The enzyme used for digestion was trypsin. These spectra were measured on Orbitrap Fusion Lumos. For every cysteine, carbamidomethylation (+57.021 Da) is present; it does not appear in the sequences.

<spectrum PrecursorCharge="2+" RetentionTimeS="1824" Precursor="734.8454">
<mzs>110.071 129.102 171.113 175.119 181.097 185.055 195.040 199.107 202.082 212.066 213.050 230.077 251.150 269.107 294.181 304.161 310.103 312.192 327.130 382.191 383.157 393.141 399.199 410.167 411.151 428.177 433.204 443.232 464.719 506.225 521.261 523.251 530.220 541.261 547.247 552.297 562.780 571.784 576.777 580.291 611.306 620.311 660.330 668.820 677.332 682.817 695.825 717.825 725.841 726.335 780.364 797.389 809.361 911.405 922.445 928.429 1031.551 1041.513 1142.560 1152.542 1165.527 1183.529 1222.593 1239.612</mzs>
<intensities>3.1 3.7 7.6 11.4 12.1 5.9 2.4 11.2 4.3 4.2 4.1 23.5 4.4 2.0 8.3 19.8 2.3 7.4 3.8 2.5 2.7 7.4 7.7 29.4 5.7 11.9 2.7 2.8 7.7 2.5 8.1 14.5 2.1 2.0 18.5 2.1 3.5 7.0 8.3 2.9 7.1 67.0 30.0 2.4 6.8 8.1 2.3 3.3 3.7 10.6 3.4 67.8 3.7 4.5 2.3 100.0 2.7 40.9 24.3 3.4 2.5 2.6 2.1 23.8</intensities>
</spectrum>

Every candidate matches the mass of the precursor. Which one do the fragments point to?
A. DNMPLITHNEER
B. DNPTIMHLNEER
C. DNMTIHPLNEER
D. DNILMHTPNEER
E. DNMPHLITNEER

Option B. In terms of matched b and y ions, the counts are 10 for A, 23 for B, 12 for C, 10 for D and 10 for E.

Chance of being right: 99%
Peak labels: 175.119 is y1, 304.161 is y2, 433.204 is y3, 547.247 is y4, 660.330 is y5, 797.389 is y6, 399.199 is y6++, 928.429 is y7, 464.719 is y7++, 1041.513 is y8, 521.261 is y8++, 1142.560 is y9, 571.784 is y9++, 1239.612 is y10, 620.311 is y10++, 677.332 is y11++, 230.077 is b2, 327.130 is b3, 428.177 is b4, 541.261 is b5, 809.361 is b7, 922.445 is b8, 1165.527 is b10, 530.220 is y4-NH3, 780.364 is y6-NH3, 911.405 is y7-NH3, 562.780 is y9-H2O++, 1222.593 is y10-NH3, 611.306 is y10-H2O++, 668.820 is y11-NH3++, 212.066 is b2-H2O, 213.050 is b2-NH3, 310.103 is b3-NH3, 410.167 is b4-H2O, 411.151 is b4-NH3, 523.251 is b5-H2O, 202.082 is a2, 725.841 is precursor-H2O++, 726.335 is precursor-NH3++, 171.113 is internal PT-CO, 181.097 is internal PT-H2O, 199.107 is internal PT, 251.150 is internal HL, 269.107 is internal MH, 294.181 is internal PTI-H2O, 312.192 is internal PTI, 382.191 is internal IMH, 443.232 is internal PTIM, 580.291 is internal PTIMH, 110.071 is H immonium